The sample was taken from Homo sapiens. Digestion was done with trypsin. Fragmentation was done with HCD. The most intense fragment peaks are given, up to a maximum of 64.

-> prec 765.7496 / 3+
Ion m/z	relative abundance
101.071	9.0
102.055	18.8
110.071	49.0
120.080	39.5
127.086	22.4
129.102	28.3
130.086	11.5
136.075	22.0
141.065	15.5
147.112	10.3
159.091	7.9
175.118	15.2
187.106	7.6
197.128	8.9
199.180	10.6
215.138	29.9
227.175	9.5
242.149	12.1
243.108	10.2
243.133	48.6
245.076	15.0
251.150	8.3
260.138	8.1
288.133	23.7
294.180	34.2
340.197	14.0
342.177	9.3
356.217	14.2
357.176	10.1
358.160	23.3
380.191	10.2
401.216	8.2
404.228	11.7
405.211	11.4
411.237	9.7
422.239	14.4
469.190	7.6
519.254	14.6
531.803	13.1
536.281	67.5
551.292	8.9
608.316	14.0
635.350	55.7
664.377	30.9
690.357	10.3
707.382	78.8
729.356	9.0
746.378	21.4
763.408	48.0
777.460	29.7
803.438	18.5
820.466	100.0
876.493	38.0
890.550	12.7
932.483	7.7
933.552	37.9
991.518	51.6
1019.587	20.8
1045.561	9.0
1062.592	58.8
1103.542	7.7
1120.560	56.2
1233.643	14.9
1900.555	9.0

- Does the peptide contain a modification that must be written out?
  Affirmative: carbamylation on K4.

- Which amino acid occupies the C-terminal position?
  K = lysine.

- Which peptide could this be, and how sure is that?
  LHEK(+43.01)GVLLEIEDLQVNQFK (90%); (+43.01)-LHEKGVLLEIEDLQVNQFK (5%)

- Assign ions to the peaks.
  101.07 is immonium Q | 102.06 is immonium E | 110.07 is immonium H | 120.08 is immonium F | 129.10 is y1-H2O | 130.09 is y1-NH3 | 147.11 is y1 | 199.18 is LL-CO internal | 215.14 is LE-CO internal | 227.18 is LL internal | 242.15 is LQ internal | 243.11 is NQ internal | 243.13 is LE internal | 245.08 is ED internal | 251.15 is b2 | 294.18 is y2 | 342.18 is QVN internal | 356.22 is LLE internal | 357.18 is DLQ internal | 358.16 is IED internal | 380.19 is b3 | 404.23 is y3-H2O | 405.21 is y3-NH3 | 422.24 is y3 | 519.25 is y4-NH3 | 531.80 is b9++ | 536.28 is y4 | 551.29 is b4 | 608.32 is b5 | 635.35 is y5 | 690.36 is b6-NH3 | 707.38 is b6 | 746.38 is y6-NH3 | 763.41 is y6 | 803.44 is b7-NH3 | 820.47 is b7 | 876.49 is y7 | 933.55 is b8 | 991.52 is y8 | 1045.56 is b9-NH3 | 1062.59 is b9 | 1103.54 is y9-NH3 | 1120.56 is y9 | 1233.64 is y10